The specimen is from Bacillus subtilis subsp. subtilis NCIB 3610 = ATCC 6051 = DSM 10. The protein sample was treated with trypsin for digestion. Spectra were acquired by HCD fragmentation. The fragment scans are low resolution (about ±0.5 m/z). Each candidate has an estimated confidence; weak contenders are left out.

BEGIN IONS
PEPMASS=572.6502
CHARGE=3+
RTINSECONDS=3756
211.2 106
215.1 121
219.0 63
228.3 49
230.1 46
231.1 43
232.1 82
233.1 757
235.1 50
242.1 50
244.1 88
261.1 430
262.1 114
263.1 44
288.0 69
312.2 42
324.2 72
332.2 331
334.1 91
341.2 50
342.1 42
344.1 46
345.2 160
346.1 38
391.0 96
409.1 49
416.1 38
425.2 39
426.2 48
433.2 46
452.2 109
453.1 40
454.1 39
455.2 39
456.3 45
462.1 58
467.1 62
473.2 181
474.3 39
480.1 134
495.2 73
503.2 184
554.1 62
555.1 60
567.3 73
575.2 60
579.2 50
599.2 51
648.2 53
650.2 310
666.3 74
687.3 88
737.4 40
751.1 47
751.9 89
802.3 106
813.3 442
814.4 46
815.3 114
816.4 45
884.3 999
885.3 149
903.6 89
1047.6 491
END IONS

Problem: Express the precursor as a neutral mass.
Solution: 1714.929 Da, from (m/z − 1.00728) × 3.

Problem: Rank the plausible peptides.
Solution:
1) DVPLLQFTDITQIGR, probability 0.99

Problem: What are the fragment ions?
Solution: 232.1 (y2+), 345.2 (y3+), 473.2 (y4+), 687.3 (y6+), 802.3 (y7+), 903.6 (y8+), 452.2 (y8++), 751.9 (y13++), 215.1 (b2+), 312.2 (b3+), 425.2 (b4+), 666.3 (b6+), 813.3 (b7+), 474.3 (y4+ isotope), 814.4 (b7+ isotope)

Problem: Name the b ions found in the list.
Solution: b2, b3, b4, b6 and b7.

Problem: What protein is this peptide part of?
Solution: Riboflavin biosynthesis protein RibD (ribD, P17618), residues 336 to 350.

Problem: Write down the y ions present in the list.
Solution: y2, y3, y4, y6, y7, y8 and y13.

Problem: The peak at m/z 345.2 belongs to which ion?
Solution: The peak at m/z 345.2 is the ion y3+, which here means the last 3 residues (IGR), charge 1+.